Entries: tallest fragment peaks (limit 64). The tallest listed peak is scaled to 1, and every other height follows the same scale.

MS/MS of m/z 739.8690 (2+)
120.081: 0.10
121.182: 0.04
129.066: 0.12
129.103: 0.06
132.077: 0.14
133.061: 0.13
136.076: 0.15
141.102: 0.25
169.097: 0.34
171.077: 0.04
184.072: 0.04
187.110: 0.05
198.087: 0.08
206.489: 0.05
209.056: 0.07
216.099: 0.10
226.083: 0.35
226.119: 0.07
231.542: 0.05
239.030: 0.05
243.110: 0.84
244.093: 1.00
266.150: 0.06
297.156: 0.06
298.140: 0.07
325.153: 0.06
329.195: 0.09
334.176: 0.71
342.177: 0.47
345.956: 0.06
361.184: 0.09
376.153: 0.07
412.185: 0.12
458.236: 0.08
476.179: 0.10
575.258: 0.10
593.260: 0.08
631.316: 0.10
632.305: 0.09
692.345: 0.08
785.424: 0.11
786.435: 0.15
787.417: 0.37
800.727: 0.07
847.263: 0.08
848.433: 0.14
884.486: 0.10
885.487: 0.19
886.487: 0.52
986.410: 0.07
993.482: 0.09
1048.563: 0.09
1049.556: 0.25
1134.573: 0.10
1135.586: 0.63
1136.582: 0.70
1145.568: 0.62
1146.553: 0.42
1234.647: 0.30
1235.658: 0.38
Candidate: N(+0.98)QVSYVRPAEPAF (favoured); or NQ(+0.98)VSYVRPAEPAF (outside chance)
Too few site-determining ions to place the modification firmly.
Protein match: Uncharacterized protein KIAA1143 (KIAA1143, Q96AT1); Organism: Homo sapiens; Neutral mass: 1477.723 Da
Peak assignments, taking the likeliest candidate: 244.09 -> b2, 334.18 -> y3, 1136.58 -> y10, 1145.57 -> b10, 886.49 -> y8, 1235.66 -> y11, 787.42 -> y7, 226.08 -> b2-H2O, 169.10 -> internal PA, 1049.56 -> y9, 141.10 -> internal PA-CO, 136.08 -> imm Y, 848.43 -> b7, 412.19 -> b4-H2O, 575.26 -> b5-H2O, 631.32 -> y6, 216.10 -> a2, 120.08 -> imm F, 593.26 -> b5, 298.14 -> internal PAE, 325.15 -> b3-H2O, 187.11 -> internal VS

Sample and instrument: Species of origin: Homo sapiens. Dissociation method: HCD.